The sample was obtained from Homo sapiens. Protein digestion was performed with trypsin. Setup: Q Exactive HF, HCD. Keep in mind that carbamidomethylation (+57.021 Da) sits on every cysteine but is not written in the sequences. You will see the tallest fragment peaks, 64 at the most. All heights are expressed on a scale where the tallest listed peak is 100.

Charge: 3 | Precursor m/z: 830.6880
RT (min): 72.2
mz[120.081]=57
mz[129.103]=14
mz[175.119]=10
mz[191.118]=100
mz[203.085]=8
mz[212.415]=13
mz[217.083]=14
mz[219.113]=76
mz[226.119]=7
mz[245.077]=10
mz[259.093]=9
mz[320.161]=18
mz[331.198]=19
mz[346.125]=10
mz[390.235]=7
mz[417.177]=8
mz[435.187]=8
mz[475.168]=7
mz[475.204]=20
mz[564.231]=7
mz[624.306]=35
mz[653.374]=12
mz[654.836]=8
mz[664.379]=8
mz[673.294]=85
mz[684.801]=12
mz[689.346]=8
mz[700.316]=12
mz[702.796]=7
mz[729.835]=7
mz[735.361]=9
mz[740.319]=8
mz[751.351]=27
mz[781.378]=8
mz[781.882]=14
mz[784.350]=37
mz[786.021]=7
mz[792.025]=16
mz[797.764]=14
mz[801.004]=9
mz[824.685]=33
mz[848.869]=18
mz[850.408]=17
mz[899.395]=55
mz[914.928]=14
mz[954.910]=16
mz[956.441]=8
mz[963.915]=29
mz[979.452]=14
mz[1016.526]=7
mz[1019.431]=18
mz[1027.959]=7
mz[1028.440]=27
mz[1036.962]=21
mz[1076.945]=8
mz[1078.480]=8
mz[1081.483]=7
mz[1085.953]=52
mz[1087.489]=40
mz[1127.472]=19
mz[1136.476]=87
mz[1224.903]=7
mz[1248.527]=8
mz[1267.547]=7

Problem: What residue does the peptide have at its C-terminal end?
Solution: Lysine (K).

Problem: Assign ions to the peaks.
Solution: {"y3": 331.20, "y6": 751.35, "y9": 1081.48, "y11": 1267.55, "y12^2": 684.80, "y14^2": 784.35, "y15^2": 848.87, "y16^2": 899.40, "y17^2": 963.92, "y18^2": 1028.44, "y19^2": 1085.95, "y20^2": 1136.48, "b2": 219.11, "b3": 320.16, "b4": 435.19, "b5": 564.23, "y1-H2O": 129.10, "y6-H3PO4": 653.37, "y13-NH3^2": 740.32, "y14-H3PO4^2": 735.36, "y16-H3PO4^2": 850.41, "y17-H3PO4^2": 914.93, "y17-H2O^2": 954.91, "y18-H3PO4^2": 979.45, "y18-H2O^2": 1019.43, "y19-H3PO4^2": 1036.96, "y19-H2O^2": 1076.95, "y20-H3PO4^2": 1087.49, "y20-H2O^2": 1127.47, "b4-H2O": 417.18, "a2": 191.12, "parent-H2O^3": 824.69, "internal TD": 217.08, "internal DE": 245.08, "internal EE": 259.09, "internal TDE": 346.13, "internal TDEE": 475.17, "imm F": 120.08}

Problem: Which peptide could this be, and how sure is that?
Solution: AFTDEETEAQTGEGSWPRS[+79.9663]PSK (confidence 98%)

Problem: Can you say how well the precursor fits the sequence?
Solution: m/z calculated: 830.6867. Resulting error: +1.5 ppm.

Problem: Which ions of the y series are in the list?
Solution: y3, y6, y9, y11, y12, y14, y15, y16, y17, y18, y19 and y20.